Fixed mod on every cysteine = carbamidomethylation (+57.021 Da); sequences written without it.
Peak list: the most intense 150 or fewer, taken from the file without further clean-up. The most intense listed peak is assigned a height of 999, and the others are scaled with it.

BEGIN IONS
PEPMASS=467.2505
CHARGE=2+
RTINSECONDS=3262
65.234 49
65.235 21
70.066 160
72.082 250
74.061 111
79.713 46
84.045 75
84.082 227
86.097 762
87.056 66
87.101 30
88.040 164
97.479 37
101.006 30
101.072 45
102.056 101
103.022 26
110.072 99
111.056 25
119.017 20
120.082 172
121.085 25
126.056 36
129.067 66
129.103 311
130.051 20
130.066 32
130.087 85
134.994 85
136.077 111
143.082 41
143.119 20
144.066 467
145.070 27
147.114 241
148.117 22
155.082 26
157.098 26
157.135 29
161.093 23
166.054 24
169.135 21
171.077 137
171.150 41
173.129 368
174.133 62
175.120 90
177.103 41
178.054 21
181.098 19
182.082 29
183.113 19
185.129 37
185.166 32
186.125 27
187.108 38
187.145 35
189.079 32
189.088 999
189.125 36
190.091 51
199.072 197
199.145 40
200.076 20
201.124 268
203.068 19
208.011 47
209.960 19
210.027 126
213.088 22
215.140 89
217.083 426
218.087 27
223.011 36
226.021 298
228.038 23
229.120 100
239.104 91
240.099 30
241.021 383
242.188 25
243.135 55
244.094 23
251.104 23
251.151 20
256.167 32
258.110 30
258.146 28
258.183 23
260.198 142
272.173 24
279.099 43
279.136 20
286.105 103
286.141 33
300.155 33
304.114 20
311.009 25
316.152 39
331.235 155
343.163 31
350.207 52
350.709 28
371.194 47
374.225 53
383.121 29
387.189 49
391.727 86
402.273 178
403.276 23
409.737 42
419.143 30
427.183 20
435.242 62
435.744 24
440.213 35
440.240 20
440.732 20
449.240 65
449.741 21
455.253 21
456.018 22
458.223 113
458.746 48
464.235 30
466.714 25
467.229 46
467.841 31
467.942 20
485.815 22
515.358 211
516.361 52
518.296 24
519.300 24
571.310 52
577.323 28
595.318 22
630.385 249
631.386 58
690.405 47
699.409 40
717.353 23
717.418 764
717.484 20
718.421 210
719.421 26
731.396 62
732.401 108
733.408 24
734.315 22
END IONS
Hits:
#1 DTSDLAAIK (50%)
#2 DTSDLAALK (50%)
Fragment annotation, assuming the first:
74.061 → imm T
84.082 → imm K-NH3
86.097 → imm L/I
87.101 → imm L/I iso1
88.040 → a1
129.103 → y1-H2O
130.087 → y1-NH3
143.082 → int AA
147.114 → y1
148.117 → y1 iso1
157.135 → int LA-CO
185.129 → int LA
189.088 → a2
190.091 → a2 iso1
199.072 → b2-H2O
200.076 → b2-H2O iso1
201.124 → int DL-CO
203.068 → int SD
217.083 → b2
218.087 → b2 iso1
229.120 → int DL
242.188 → y2-H2O
256.167 → int LAA
258.183 → y5++
260.198 → y2
286.105 → b3-H2O
300.155 → int DLA
304.114 → b3
316.152 → int SDL
331.235 → y3
350.207 → y7-H2O++
350.709 → y7-H2O++ iso1
371.194 → int DLAA
387.189 → int SDLA
402.273 → y4
403.276 → y4 iso1
409.737 → y8++
419.143 → b4
515.358 → y5
516.361 → y5 iso1
630.385 → y6
631.386 → y6 iso1
699.409 → y7-H2O
717.418 → y7
718.421 → y7 iso1
719.421 → y7 iso2

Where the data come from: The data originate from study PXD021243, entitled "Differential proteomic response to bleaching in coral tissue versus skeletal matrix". Sample details: organism: Montipora capitata; material: skeletal matrix; treatment: non-bleached. Peptides were produced with trypsin as the protease. The spectra come from Q Exactive, and fragmentation was by HCD.